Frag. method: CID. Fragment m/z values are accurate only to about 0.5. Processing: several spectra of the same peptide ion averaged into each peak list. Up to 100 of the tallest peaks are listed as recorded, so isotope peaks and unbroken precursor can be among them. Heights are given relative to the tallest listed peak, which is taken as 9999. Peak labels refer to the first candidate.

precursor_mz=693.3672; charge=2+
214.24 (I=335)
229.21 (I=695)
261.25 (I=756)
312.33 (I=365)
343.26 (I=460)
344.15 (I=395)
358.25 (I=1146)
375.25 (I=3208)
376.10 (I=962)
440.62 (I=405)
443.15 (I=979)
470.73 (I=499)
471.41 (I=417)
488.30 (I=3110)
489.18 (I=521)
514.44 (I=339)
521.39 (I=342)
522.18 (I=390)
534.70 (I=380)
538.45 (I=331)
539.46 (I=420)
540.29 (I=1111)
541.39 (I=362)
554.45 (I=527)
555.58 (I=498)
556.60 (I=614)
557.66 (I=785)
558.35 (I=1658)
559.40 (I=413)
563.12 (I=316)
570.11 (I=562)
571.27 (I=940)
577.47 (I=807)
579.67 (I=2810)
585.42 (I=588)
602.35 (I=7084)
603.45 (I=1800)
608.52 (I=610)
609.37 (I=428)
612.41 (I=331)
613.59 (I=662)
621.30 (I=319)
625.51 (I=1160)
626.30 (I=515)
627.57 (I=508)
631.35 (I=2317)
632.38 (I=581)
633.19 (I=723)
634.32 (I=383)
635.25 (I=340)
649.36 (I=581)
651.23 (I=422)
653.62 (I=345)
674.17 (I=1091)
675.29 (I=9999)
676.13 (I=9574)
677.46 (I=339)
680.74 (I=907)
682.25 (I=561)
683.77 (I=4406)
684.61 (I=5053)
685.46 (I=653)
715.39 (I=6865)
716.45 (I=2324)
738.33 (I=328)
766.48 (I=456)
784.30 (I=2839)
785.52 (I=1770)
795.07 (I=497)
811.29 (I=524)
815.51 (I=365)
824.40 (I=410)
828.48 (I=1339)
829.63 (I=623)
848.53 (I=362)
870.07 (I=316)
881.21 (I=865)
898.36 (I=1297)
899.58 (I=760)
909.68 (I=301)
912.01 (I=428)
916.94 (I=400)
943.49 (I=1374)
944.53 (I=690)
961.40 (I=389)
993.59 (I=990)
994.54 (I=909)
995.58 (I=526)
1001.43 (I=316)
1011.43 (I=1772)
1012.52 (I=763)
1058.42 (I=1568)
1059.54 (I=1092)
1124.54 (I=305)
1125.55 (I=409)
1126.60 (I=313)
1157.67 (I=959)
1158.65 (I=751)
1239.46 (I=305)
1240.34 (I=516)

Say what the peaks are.
602.35 y5; 715.39 y6; 684.61 precursor-18^2; 375.25 y3; 488.30 y4; 784.30 b7; 579.67 y10^2; 716.45 y6 M+1; 603.45 y5 M+1; 1011.43 b9; 558.35 b5; 1058.42 y9; 943.49 y8; 828.48 y7; 898.36 b8; 358.25 y6^2 or y3-17; 540.29 b5-18; 1059.54 y9 M+1; 993.59 b9-18; 443.15 b4; 376.10 y3 M+1; 1157.67 y10; 1012.52 b9 M+1; 261.25 y2; 1158.65 y10 M+1; 229.21 b2; 944.53 y8 M+1; 829.63 y7 M+1; 489.18 y4 M+1; 766.48 b7-18; 559.40 b5 M+1; 1125.55 b10; 541.39 b5-18 M+1; 1126.60 b10 M+1; 1239.46 b11

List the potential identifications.
IDVDDILNLNNK (high)

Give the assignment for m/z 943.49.
The peak at m/z 943.49 is the ion y8, which here means the last 8 residues (DILNLNNK), charge 1+.